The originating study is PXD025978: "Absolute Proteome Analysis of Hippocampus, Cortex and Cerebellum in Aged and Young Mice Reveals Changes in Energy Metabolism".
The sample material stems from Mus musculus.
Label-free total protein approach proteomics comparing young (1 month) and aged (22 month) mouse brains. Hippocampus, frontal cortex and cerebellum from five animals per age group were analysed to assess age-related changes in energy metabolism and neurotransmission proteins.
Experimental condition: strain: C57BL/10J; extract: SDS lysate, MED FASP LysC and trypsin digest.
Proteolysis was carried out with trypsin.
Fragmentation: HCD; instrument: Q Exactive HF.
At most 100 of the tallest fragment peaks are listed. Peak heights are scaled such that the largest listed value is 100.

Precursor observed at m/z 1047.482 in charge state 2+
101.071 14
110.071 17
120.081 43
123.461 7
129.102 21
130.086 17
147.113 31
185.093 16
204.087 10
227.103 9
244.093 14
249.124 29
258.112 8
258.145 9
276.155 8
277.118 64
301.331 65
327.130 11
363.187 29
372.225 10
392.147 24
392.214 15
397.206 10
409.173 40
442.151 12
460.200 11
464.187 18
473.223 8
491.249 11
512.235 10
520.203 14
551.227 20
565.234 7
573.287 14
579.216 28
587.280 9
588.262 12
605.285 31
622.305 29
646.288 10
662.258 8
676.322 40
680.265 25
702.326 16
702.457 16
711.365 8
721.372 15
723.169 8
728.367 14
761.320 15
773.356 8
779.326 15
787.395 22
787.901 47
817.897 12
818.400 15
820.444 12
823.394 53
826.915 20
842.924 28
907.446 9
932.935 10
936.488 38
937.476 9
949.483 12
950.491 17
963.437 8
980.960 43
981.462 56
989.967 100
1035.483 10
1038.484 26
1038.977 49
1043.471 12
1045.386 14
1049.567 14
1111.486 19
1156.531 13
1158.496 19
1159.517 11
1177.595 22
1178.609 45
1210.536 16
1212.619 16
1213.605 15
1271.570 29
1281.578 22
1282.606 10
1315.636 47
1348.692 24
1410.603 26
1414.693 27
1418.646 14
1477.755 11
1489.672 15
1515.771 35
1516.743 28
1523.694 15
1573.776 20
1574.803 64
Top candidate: DPNDHTVCYLLFANQSEK
How sure: 0.99
Explained intensity: 51%
Peak annotations:
y17++: 989.967
y17-NH3++: 981.462
y7: 823.394
p-NH3++: 1038.977
y11: 1315.636
F immonium: 120.081
y17-H2O++: 980.960
y6: 676.322
y8: 936.488
y13: 1515.771
y1: 147.113
y5: 605.285
y3: 363.187
b11: 1271.570
b5: 579.216
y12: 1414.693
p-H2O++: 1038.484
b6: 680.265
y1-H2O: 129.102
y14++: 826.915
b10: 1158.496
PNDH internal: 464.187
y1-NH3: 130.086
H immonium: 110.071
a2: 185.093
y10: 1212.619
b7: 779.326
b7-H2O: 761.320
b13: 1489.672
y14-NH3++: 818.400
Q immonium: 101.071
b9: 1045.386
b12: 1418.646
y9: 1049.567
y5-NH3: 588.262
b4: 442.151
y14-H2O++: 817.897
b3: 327.130
y4: 491.249
y16-NH3++: 932.935
y5-H2O: 587.280
y2-H2O: 258.145
y2: 276.155
b6-H2O: 662.258
PNDHT internal: 565.234